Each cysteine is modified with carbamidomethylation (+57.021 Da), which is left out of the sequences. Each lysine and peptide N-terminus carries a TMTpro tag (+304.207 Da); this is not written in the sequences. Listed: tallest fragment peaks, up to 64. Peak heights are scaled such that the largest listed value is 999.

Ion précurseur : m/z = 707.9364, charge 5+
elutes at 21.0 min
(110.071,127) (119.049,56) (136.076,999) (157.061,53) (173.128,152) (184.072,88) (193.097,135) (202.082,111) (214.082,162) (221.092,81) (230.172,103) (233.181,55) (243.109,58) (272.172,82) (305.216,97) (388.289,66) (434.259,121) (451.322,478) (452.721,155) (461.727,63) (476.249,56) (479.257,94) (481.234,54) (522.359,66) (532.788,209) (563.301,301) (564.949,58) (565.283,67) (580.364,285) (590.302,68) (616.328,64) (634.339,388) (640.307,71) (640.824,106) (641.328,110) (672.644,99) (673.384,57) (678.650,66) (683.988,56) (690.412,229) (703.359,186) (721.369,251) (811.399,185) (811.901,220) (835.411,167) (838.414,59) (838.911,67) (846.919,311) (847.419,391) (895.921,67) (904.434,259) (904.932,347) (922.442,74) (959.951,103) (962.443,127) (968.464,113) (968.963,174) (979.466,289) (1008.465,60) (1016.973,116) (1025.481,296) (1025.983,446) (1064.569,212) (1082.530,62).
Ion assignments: {"272.172": "y2+ +PR", "1064.569": "y10+", "532.788": "y10++", "590.302": "y11++ +N[Deamidated]", "640.824": "y12++ +T", "811.399": "y15++ +GFH", "846.919": "y16++ +A", "564.949": "y16+++", "904.434": "y17++ +D", "968.464": "y18++ +Q", "1025.481": "y19++ +N", "683.988": "y19+++", "434.259": "b1+ +E", "563.301": "b2+ +E", "634.339": "b3+ +A", "721.369": "b4+ +S", "835.411": "b5+ +N", "922.442": "b6+ +S", "979.466": "b7+ +G", "838.414": "y16-NH3++", "895.921": "y17-NH3++", "959.951": "y18-NH3++", "1016.973": "y19-NH3++", "616.328": "b3-H2O+", "703.359": "b4-H2O+", "962.443": "b7-NH3+", "184.072": "internal SN-H2O", "193.097": "internal GY-CO", "202.082": "internal SN", "221.092": "internal GY", "243.109": "internal NQ", "110.071": "Imm-H", "136.076": "Imm-Y", "305.216": "whole tag", "565.283": "y16+++ isotope", "641.328": "y12++ isotope", "811.901": "y15++ isotope", "838.911": "y16-NH3++ isotope", "847.419": "y16++ isotope", "904.932": "y17++ isotope", "968.963": "y18++ isotope", "1025.983": "y19++ isotope"}
Assignment: EEASNSGYGSSINQDAGFHTN[Deamidated]GTGHGNLRPR, 99%
Formula: C140[13C]7H224N46[15N]2O54; Calculated monoisotopic mass: 3534.6433 Da; Explained intensity: 75%; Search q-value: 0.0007; Protein match: RNA-binding protein 12B (RBM12B, Q8IXT5); Residues: 115-145; Order not shown by the fragments: Y8-I12, G17-H19, G22-R29, P30-R31

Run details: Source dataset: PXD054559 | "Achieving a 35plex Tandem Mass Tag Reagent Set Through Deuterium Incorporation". organism=Homo sapiens. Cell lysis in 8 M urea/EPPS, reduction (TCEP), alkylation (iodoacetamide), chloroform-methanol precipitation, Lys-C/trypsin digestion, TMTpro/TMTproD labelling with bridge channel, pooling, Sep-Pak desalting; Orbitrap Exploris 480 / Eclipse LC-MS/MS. The peptides come from proteins digested with trypsin. Fragmentation was carried out by HCD.